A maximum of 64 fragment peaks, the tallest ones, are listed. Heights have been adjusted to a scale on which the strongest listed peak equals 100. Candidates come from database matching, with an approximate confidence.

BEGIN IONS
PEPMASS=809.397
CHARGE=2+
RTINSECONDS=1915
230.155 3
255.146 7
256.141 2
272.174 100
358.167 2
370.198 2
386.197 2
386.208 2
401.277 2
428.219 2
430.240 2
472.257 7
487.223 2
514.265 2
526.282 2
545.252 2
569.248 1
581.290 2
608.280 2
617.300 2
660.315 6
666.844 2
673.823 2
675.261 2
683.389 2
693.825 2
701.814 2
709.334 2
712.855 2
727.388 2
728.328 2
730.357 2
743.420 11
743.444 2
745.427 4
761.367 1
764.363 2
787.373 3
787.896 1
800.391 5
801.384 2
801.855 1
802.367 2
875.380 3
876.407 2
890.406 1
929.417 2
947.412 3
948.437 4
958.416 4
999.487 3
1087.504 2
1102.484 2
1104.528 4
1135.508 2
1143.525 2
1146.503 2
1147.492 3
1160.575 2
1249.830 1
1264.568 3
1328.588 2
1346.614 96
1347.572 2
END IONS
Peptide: TVAGESGSADTVRDPR
Probability: 55%
Close rivals: none in contention
Ions assigned:
- 255.15: y2-NH3
- 272.17: y2
- 472.26: internal DTVR
- 526.28: y4-NH3
- 545.25: b6
- 673.82: b14^2
- 709.33: y14^2
- 743.42: y6
- 800.39: precursor-H2O^2
- 875.38: b10
- 958.42: b11-H2O
- 999.49: y9-NH3
- 1143.53: y11-NH3
- 1160.58: y11
- 1328.59: b14-H2O
- 1346.61: b14

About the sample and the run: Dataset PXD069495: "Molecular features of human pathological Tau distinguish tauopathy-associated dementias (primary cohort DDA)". The sample material stems from Homo sapiens. Sample conditions: material: cerebral cortex; clinical group: Alzheimer disease; extract: sarkosyl-insoluble fraction. Peptides were generated by digestion with trypsin. Spectra were acquired on timsTOF Pro.